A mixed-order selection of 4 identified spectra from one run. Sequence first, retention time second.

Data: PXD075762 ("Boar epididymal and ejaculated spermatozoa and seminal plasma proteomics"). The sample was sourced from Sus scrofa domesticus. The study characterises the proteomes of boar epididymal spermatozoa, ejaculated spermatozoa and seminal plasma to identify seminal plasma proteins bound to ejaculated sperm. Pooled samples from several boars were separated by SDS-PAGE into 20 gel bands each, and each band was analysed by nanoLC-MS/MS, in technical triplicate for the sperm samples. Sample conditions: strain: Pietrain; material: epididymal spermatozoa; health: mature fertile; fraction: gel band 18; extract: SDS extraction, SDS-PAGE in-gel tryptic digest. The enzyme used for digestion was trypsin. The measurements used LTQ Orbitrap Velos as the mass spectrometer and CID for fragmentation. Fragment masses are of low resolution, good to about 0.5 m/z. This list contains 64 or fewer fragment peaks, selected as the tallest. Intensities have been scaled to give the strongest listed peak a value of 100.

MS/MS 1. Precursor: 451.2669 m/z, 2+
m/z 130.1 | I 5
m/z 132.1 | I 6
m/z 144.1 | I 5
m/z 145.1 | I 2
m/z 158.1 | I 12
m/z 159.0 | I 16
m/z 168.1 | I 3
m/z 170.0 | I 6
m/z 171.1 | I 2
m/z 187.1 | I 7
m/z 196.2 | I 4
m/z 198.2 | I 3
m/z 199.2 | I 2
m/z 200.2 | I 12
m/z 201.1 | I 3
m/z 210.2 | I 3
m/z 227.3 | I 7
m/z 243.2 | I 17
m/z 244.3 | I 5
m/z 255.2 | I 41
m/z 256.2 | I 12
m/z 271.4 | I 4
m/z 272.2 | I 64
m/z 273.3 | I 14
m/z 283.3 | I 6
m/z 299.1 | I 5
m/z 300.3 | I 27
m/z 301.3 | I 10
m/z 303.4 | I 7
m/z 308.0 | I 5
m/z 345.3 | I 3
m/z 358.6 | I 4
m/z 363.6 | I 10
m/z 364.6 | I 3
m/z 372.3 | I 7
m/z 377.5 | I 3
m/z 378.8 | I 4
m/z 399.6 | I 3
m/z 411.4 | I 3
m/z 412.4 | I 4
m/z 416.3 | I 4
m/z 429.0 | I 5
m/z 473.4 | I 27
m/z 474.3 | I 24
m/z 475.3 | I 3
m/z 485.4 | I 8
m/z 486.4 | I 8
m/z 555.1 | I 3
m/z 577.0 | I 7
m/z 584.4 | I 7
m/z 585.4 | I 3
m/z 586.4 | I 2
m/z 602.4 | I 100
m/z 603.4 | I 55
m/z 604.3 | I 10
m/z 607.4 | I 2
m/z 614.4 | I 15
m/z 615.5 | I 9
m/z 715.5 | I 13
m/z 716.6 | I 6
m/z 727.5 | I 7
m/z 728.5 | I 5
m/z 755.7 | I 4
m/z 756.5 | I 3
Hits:
* WLEGIRK, 0.99
Annotation: y2 +RK = 303.4; y3 +I = 416.3; y4 +G = 473.4; y5 +E = 602.4; y6 +L = 715.5; b2 +WL = 300.3; b4 +EG = 486.4; y5-H2O = 584.4; b3-H2O = 411.4; a2 = 272.2; y6 iso1 = 716.6
Elution time: 31.0 minutes

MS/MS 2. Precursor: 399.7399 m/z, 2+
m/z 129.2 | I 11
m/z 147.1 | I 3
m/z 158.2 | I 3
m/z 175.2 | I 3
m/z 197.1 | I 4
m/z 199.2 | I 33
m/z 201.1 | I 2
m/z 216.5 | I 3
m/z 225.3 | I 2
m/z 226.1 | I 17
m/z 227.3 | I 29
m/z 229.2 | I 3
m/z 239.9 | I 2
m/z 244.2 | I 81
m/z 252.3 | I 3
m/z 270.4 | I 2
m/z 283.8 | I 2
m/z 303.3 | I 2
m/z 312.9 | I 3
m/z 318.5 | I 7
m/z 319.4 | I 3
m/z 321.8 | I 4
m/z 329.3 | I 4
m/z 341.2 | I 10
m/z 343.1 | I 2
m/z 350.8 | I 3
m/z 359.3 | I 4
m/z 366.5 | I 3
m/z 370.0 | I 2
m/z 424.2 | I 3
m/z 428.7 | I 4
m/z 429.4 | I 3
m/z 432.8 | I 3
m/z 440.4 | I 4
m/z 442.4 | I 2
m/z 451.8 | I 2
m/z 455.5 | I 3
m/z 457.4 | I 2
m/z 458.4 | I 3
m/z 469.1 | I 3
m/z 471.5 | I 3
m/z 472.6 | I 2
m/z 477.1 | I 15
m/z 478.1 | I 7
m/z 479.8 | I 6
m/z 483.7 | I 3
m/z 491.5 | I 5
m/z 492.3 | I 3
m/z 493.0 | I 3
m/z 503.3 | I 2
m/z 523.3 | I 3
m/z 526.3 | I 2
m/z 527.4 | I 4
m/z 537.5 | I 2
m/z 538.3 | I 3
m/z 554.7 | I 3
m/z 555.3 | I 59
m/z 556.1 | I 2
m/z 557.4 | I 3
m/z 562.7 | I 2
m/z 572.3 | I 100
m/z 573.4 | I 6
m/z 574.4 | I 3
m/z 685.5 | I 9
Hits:
* ILNVDPK, 0.99
Annotation: y1 +K = 147.1; y2 +P = 244.2; y3 +D = 359.3; y4 +V = 458.4; y5 +N = 572.3; y6 +L = 685.5; b2 +IL = 227.3; b3 +N = 341.2; b5 +VD = 555.3; y1-H2O = 129.2; y2-H2O = 226.1; b5-NH3 = 538.3; a2 = 199.2; b5 iso1 = 556.1; y5 iso1 = 573.4
Elution time: 29.5 minutes

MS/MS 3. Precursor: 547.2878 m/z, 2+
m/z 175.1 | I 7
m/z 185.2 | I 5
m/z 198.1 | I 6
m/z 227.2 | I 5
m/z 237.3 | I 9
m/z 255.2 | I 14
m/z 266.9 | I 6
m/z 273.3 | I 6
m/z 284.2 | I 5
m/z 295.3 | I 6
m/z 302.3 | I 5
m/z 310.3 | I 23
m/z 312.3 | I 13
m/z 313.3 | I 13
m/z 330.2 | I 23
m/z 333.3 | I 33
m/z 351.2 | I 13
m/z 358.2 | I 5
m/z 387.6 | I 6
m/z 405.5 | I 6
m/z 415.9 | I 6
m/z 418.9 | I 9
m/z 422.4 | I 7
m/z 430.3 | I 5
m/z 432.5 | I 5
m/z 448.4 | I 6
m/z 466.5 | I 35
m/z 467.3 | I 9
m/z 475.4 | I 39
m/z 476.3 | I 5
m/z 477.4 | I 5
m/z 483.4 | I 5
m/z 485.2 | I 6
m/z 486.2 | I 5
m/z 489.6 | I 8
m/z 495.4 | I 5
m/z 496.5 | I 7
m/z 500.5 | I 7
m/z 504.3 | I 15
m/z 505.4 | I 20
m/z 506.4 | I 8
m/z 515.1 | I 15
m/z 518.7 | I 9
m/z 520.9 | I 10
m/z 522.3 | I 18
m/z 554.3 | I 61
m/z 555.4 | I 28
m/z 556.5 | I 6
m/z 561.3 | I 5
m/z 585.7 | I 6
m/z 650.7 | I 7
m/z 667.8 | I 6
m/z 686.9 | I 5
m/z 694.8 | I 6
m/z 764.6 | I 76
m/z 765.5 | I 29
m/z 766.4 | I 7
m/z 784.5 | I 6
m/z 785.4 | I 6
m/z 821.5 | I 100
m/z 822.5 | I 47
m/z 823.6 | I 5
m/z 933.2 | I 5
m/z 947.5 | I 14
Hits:
* GSQGPLPFYK, 0.99
Annotation: y2 +YK = 310.3; y4 +PF = 554.3; y6 +PL = 764.6; y7 +G = 821.5; y8++ +Q = 475.4; b3 +GSQ = 273.3; b4 +G = 330.2; b8 = 784.5; b9 +Y = 947.5; b3-H2O = 255.2; b4-H2O = 312.3; b6-H2O = 522.3; a4 = 302.3; y4 iso1 = 555.4; y6 iso1 = 765.5; y7 iso1 = 822.5
Elution time: 46.4 minutes

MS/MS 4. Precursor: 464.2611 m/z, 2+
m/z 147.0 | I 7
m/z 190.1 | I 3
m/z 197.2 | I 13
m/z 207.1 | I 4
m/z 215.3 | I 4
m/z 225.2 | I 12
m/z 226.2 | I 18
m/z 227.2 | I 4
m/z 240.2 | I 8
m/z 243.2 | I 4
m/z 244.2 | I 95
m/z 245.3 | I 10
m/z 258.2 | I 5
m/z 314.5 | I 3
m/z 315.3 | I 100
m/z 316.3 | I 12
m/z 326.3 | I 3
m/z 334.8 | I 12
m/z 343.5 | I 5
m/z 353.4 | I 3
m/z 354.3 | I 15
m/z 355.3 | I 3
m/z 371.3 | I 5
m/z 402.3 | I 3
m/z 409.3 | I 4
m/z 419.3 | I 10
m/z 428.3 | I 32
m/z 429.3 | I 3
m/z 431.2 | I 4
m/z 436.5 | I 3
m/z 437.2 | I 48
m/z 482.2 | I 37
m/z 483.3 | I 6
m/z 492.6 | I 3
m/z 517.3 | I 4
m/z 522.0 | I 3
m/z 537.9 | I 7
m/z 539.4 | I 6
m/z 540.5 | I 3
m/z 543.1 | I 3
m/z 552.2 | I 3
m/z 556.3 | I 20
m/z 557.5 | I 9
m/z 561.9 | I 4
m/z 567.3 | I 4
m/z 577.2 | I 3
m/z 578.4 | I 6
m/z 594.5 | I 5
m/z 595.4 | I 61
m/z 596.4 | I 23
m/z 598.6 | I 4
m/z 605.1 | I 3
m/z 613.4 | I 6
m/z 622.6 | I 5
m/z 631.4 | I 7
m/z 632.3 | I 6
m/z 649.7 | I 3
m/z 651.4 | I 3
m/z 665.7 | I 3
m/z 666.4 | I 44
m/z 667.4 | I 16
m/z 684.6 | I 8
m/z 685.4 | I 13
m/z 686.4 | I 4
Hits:
* ELEQLAPK, 0.99
Annotation: y1 +K = 147.0; y2 +P = 244.2; y3 +A = 315.3; y4 +L = 428.3; y5 +Q = 556.3; y6 +E = 685.4; b2 +EL = 243.2; b5 +EQL = 613.4; y2-H2O = 226.2; b2-H2O = 225.2; b3-H2O = 354.3; b4-H2O = 482.2; b5-H2O = 595.4; b6-H2O = 666.4; b3-H2O iso1 = 355.3; y4 iso1 = 429.3; y5 iso1 = 557.5; b6-H2O iso1 = 667.4; y6 iso1 = 686.4
Elution time: 31.6 minutes